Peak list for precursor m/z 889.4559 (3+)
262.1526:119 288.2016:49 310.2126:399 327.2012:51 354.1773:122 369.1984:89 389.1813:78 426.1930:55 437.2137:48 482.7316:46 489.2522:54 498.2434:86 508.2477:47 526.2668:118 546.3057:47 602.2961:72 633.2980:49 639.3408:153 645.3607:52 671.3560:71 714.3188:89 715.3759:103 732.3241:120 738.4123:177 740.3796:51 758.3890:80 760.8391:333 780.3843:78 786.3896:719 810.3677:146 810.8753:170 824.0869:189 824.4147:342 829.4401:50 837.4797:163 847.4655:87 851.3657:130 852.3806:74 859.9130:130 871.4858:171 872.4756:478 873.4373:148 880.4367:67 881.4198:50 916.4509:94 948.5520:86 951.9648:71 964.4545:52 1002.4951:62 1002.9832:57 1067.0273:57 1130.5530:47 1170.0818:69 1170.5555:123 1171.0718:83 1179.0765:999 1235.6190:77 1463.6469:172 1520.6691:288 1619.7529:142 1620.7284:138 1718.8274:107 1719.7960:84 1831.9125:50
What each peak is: 310.2126 b3, 354.1773 internal-PGAQ, 369.1984 y3, 426.1930 y7^2, 482.7316 y8^2, 498.2434 y4, 645.3607 b7-H2O, 714.3188 y6, 732.3241 y13^2, 760.8391 y14^2, 786.3896 y23^3, 810.3677 y15^2, 810.8753 y15^2 isotope, 824.0869 y24^3, 824.4147 y24^3 isotope, 851.3657 y7, 859.9130 y16^2, 916.4509 y17^2, 948.5520 b10, 951.9648 y18^2, 964.4545 y8, 1002.4951 y19^2, 1130.5530 y22^2, 1170.0818 y23-H2O^2, 1170.5555 y23-NH3^2, 1179.0765 y23^2, 1235.6190 y24^2, 1463.6469 y13, 1520.6691 y14, 1619.7529 y15, 1718.8274 y16, 1831.9125 y17
Assignment: PVIPGAQTAIVVGPSGEEIHTDEHGR (99%)
Mods: none; Chemical formula: C115H184N34O39; Matched intensity: 64%; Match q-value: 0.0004

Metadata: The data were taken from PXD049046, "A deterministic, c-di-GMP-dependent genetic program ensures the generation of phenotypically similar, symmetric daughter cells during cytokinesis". organism=Myxococcus xanthus. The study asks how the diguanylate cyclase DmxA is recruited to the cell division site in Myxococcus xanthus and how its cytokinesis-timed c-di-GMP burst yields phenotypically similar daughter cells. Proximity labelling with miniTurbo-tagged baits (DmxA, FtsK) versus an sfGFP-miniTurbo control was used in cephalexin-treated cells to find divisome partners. Recorded for this sample: material: cells; treatment: biotin 100 µM and cephalexin 35 µg/ml; time: 4 h; medium: 1% CTT liquid medium; extract: streptavidin enrichment of biotinylated proteins, on-bead tryptic digest. Protein cleavage by trypsin. Which instrument and fragmentation? Orbitrap Exploris 480 and HCD.